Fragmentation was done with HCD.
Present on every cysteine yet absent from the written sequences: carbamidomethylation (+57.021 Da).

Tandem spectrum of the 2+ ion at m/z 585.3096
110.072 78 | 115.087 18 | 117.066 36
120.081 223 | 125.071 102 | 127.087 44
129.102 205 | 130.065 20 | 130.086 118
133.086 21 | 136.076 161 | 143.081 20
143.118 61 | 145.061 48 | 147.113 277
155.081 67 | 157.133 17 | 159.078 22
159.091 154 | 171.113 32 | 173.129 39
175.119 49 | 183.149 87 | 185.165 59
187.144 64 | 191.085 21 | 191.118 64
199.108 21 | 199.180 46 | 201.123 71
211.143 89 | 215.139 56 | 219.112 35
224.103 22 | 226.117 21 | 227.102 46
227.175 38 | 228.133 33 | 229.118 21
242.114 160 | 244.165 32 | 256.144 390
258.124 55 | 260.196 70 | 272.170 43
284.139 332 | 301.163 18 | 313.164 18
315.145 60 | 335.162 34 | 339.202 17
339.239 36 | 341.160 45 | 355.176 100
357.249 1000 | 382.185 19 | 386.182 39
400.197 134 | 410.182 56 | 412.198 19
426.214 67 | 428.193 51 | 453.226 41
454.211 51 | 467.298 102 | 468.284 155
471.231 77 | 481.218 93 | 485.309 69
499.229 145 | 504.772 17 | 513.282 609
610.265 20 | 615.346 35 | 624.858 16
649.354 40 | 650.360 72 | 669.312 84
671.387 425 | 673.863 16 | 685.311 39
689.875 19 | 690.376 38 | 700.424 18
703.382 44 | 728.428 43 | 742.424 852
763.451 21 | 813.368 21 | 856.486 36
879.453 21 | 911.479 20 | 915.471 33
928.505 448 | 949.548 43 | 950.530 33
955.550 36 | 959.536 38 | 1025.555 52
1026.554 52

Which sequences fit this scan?
SGPWAWQPLK [99%]

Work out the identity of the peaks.
y3 (357.249); y6 (742.424); y8++ (513.282); y7 (928.505); y5 (671.387); int PW-CO (256.144); int PW (284.139); y1 (147.113); y1-H2O (129.102); b3 (242.114); y4-NH3 (468.284); immonium W (159.091); b5 (499.229); a4 (400.197); y1-NH3 (130.086); y4-H2O (467.298); int PWA (355.176); b5-H2O (481.218); int PL (211.143); int PL-CO (183.149); int PWAWQ (669.312); a5 (471.231); y2 (260.196); y4 (485.309); int GP (155.081); int WQ (315.145); b4-H2O (410.182); int WA (258.124); y8 isotope (1026.554); y8 (1025.555); b4 (428.193); b2 (145.061); int GPW (341.160); int GP-CO (127.087); int AWQ (386.182); b6 (685.311); y3-H2O (339.239); a2 (117.066); b3-H2O (224.103); b7 (813.368); int QP (226.117); y7-NH3 (911.479); int WQP (412.198); int QPL (339.202); y8-NH3++ (504.772)

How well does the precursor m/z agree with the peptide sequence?
That is an error of +1.5 ppm, since the calculated m/z is 585.3087.